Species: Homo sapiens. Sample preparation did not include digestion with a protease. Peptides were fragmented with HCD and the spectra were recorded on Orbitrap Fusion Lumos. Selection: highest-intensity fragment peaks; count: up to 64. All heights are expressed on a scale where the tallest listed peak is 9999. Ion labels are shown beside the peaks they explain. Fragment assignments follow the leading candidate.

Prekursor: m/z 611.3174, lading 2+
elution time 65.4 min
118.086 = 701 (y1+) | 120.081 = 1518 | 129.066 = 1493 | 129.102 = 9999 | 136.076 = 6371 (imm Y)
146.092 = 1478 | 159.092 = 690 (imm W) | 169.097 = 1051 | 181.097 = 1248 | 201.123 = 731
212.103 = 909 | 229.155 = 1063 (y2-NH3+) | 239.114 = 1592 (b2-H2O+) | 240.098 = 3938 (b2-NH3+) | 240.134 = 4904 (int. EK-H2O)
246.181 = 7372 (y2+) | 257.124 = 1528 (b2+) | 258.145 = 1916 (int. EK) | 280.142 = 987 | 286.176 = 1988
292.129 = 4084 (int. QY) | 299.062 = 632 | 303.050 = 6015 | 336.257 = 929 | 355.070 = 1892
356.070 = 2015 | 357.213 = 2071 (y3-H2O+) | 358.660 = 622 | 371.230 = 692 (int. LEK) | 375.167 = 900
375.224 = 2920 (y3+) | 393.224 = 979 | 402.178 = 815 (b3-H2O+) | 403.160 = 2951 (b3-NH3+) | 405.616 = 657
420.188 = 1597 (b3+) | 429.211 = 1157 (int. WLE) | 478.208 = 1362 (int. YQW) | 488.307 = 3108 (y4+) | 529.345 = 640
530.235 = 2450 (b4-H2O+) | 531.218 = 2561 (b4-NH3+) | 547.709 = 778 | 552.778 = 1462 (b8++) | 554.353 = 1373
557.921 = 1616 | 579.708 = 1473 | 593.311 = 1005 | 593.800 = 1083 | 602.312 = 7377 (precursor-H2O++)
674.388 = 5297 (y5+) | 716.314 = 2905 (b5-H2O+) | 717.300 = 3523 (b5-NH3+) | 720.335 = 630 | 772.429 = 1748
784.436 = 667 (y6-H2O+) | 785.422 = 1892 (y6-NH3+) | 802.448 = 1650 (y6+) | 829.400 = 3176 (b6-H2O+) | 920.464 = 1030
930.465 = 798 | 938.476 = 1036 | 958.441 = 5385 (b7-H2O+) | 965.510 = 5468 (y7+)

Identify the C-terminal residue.
V, that is, valine.

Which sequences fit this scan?
QQYQWLEKV
Conf.: high
Alternative assignments: none found

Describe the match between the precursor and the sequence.
Theoretical m/z 611.3168; mass error +1.0 ppm.